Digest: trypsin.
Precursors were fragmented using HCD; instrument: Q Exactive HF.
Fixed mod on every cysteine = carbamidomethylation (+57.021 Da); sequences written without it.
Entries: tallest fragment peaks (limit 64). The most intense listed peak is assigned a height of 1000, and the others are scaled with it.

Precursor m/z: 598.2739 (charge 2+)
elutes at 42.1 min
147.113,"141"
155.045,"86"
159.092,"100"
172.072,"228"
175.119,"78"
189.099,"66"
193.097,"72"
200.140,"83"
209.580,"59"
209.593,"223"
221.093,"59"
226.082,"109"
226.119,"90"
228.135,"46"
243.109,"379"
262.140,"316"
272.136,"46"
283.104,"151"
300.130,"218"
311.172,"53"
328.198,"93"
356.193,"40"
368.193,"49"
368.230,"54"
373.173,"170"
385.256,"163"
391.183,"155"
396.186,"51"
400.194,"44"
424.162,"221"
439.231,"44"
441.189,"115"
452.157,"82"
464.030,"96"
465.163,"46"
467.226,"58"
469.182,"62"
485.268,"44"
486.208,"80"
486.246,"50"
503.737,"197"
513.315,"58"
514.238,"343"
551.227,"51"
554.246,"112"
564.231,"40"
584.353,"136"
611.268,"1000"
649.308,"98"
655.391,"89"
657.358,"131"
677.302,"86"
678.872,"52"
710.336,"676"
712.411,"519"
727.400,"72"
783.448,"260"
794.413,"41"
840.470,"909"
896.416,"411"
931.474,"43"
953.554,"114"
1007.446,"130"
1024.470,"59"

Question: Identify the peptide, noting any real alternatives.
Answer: GNQWVGYEDK (confidence 0.99)

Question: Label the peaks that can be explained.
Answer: 147.113 -> y1; 155.045 -> b2-NH3; 159.092 -> imm. W; 172.072 -> b2; 193.097 -> GY-CO internal; 221.093 -> GY internal; 243.109 -> NQ internal; 262.140 -> y2; 272.136 -> a3; 283.104 -> b3-NH3; 300.130 -> b3; 373.173 -> y3-H2O; 391.183 -> y3; 465.163 -> GYED internal; 469.182 -> b4-NH3; 486.208 -> b4; 503.737 -> y8-H2O²⁺; 554.246 -> y4; 611.268 -> y5; 710.336 -> y6; 896.416 -> y7; 1007.446 -> y8-NH3; 1024.470 -> y8

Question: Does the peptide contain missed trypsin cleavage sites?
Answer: No site was missed.

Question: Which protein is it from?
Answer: Chitinase-3-like protein 1 (Chi3l1, Q61362), residues 331 to 340.